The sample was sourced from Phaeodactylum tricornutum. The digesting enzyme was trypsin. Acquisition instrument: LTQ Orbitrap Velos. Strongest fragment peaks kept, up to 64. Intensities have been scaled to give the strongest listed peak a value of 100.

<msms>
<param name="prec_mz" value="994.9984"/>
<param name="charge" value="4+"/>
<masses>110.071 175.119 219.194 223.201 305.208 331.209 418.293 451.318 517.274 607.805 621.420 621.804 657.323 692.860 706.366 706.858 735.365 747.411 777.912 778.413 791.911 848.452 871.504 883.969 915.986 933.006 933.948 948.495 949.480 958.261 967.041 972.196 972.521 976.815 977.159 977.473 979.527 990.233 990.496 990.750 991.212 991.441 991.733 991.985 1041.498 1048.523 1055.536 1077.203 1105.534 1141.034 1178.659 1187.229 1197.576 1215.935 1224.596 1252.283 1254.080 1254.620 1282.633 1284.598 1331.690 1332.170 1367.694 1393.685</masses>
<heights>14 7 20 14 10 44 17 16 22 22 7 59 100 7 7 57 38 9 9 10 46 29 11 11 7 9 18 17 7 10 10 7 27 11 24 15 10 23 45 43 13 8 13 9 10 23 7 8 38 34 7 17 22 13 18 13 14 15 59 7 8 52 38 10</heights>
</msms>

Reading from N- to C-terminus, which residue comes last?
That is arginine (R).

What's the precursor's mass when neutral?
By the relation M = (m/z − 1.00728) × 4, M is 3975.964 Da.

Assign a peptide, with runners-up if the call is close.
[iTRAQ8plex]-LAEEWDGHAVGLIAEVDCTTEGK[iTRAQ8plex]PLCDANGVR - firm

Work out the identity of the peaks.
y1 = 175.119 | y3 = 331.209 | y16^2 = 991.985 | y17^2 = 1041.498 | y21^2 = 1254.620 | y26^3 = 977.159 | y31^3 = 1187.229 | b1 = 418.293 | b4 = 747.411 | b6 = 1048.523 | b7 = 1105.534 | b8^2 = 621.804 | b9^2 = 657.323 | b10^2 = 706.858 | b11^2 = 735.365 | b12^2 = 791.911 | b13^2 = 848.452 | b14^2 = 883.969 | b15^2 = 948.495 | b17^2 = 1055.536 | b8-H2O = 1224.596 | precursor-H2O^4 = 990.496 | precursor-NH3^4 = 990.750 | H immonium = 110.071

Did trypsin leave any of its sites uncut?
No missed cleavages.